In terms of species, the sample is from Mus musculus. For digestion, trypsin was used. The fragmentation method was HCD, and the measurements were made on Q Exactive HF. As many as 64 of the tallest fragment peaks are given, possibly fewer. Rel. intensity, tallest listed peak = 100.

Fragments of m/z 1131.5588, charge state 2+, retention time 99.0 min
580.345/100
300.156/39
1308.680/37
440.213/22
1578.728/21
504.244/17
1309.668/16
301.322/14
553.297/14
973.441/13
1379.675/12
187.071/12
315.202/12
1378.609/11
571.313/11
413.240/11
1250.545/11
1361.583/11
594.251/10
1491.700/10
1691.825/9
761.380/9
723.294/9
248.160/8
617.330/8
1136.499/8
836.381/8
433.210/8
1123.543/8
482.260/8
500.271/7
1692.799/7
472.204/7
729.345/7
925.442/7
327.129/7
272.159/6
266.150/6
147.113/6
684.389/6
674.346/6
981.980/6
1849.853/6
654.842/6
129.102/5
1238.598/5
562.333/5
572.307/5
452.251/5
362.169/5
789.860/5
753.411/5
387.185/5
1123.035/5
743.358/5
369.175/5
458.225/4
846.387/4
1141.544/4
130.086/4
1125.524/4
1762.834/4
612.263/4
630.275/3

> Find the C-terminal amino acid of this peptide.
The residue is lysine (K).

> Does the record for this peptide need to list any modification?
Modifications to report: none.

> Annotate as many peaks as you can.
147.113 = y1, 248.160 = y2, 594.251 = y5, 723.294 = y6, 836.381 = y7, 973.441 = y8, 1136.499 = y9, 1250.545 = y10, 1378.609 = y11, 1491.700 = y12, 1578.728 = y13, 789.860 = y13++, 1691.825 = y14, 1762.834 = y15, 1849.853 = y16, 925.442 = y16++, 981.980 = y17++, 187.071 = b2, 300.156 = b3, 413.240 = b4, 500.271 = b5, 571.313 = b6, 684.389 = b7, 129.102 = y1-H2O, 130.086 = y1-NH3, 1361.583 = y11-NH3, 482.260 = b5-H2O, 553.297 = b6-H2O, 753.411 = b8-H2O, 272.159 = a3, 1123.035 = p-NH3++, 1123.543 = p-NH3++ 13C

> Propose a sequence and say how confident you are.
DALLSALSIQNYHLECNETK
Reliability: 0.99

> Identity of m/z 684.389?
At m/z 684.389 the ion is b7, which denotes the first 7 residues (DALLSAL), charge 1+.

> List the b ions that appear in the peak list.
b2, b3, b4, b5, b6 and b7.

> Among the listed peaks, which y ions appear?
y1, y2, y5, y6, y7, y8, y9, y10, y11, y12, y13, y14, y15, y16 and y17.

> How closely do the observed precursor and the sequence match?
The calculated value is m/z 1131.5572, and the resulting error is +1.4 ppm.